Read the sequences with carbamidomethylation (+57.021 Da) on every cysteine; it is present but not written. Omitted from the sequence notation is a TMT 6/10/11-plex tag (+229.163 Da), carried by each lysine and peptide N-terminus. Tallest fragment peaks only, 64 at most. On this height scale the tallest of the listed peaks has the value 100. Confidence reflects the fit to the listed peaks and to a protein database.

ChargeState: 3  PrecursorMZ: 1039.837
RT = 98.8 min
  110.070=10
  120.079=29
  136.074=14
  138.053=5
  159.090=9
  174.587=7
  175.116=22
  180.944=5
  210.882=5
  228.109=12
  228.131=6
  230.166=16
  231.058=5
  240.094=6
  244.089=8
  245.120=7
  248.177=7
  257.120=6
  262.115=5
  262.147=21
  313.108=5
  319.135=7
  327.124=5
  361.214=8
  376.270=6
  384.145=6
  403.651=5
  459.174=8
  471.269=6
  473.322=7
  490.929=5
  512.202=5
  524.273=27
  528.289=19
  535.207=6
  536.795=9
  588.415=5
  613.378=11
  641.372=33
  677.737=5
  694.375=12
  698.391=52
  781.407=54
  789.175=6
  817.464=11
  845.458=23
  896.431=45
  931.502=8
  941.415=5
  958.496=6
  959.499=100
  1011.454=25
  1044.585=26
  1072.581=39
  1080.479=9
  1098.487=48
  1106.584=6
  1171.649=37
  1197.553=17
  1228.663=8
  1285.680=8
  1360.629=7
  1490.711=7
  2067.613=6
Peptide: GPSGLGFNIVGGTDQQYVSN[+0.9840]DSGIYVSR (high, 99%)
Formula: C133[13C]4H210N35[15N]O47
Peak annotations: 120.08: immonium F | 136.07: immonium Y | 175.12: y1 | 228.13: int NI | 230.17: tag ion | 231.06: int N[+0.9840]D | 244.09: int DQ | 245.12: y2-NH3 | 257.12: int QQ | 262.12: int FN | 262.15: y2 | 319.14: int GFN | 361.21: y3 | 471.27: b3 | 524.27: y4 | 528.29: b4 | 535.21: int DQQY | 613.38: a5 | 641.37: b5 | 694.38: y6 | 698.39: b6 | 781.41: y7 | 817.46: a7 | 845.46: b7 | 896.43: y8 | 931.50: a8 | 959.50: b8 | 1011.45: y9 | 1044.59: a9 | 1072.58: b9 | 1080.48: y10-H2O | 1098.49: y10 | 1171.65: b10 | 1197.55: y11 | 1228.66: b11 | 1285.68: b12

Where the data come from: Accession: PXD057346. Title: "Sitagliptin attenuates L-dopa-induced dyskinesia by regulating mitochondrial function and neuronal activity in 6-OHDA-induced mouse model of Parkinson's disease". The sample originates from Mus musculus. The study tests whether sitagliptin, an antidiabetic drug, reduces L-dopa-induced dyskinesia in a mouse model of Parkinson's disease made by unilateral 6-OHDA lesion. Lesioned mice received L-dopa with vehicle or with sitagliptin for 11 days, and striatal proteomes were compared by TMT 11-plex labelling with high-pH fractionation. Sample details: run type: fraction series; material: striatum; mixed conditions: vehicle + L-dopa and sitagliptin + L-dopa; fraction: fraction 05. Digestion: trypsin. Fragmentation: HCD; instrument: Orbitrap Exploris 240.